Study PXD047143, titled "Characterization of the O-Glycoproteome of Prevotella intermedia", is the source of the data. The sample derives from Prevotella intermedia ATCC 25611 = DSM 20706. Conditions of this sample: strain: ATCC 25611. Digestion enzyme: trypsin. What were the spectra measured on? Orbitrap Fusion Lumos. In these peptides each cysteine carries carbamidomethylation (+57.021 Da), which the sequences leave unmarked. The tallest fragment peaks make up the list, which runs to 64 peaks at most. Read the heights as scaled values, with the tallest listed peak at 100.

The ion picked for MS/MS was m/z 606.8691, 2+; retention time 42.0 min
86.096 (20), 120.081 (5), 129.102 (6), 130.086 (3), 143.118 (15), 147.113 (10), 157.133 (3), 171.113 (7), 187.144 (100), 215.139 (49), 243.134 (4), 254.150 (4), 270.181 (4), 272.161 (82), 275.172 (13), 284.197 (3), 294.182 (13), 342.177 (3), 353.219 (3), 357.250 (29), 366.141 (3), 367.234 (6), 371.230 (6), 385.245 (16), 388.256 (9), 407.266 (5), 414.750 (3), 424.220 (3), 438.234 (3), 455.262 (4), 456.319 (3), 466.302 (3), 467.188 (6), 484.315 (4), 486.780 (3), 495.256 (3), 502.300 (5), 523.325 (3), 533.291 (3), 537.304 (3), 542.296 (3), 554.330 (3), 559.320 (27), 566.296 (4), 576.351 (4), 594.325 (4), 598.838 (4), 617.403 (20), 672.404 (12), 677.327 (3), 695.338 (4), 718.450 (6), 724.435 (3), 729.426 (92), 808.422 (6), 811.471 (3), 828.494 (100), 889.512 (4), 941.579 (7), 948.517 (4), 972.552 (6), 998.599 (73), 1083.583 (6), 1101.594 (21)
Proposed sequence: TLGIVGLGNIGAK
Confidence in the match: 0.99
Molecular formula: C54H97N15O16; Theoretical neutral mass: 1211.7238 Da; Precursor error: -0.1 ppm; Measured neutral mass: 1211.724 Da; Order not fixed by the main ion series: T1-L2, G11-A12
Labelled peaks: 86.096 is immonium L/I, 129.102 is y(1)-H2O, 130.086 is y(1)-NH3, 143.118 is internal LG-CO, 147.113 is y(1), 171.113 is internal LG, 187.144 is a(2), 215.139 is b(2), 254.150 is b(3)-H2O, 270.181 is internal GIV, 272.161 is b(3), 275.172 is y(3), 284.197 is internal LGI, 342.177 is internal GLGN, 357.250 is a(4), 367.234 is b(4)-H2O, 371.230 is y(4)-NH3, 385.245 is b(4), 388.256 is y(4), 414.750 is y(9)²⁺, 456.319 is a(5), 466.302 is b(5)-H2O, 484.315 is b(5), 502.300 is y(5), 523.325 is b(6)-H2O, 542.296 is y(6)-NH3, 559.320 is y(6), 672.404 is y(7), 729.426 is y(8), 811.471 is y(9)-NH3, 828.494 is y(9), 941.579 is y(10), 998.599 is y(11)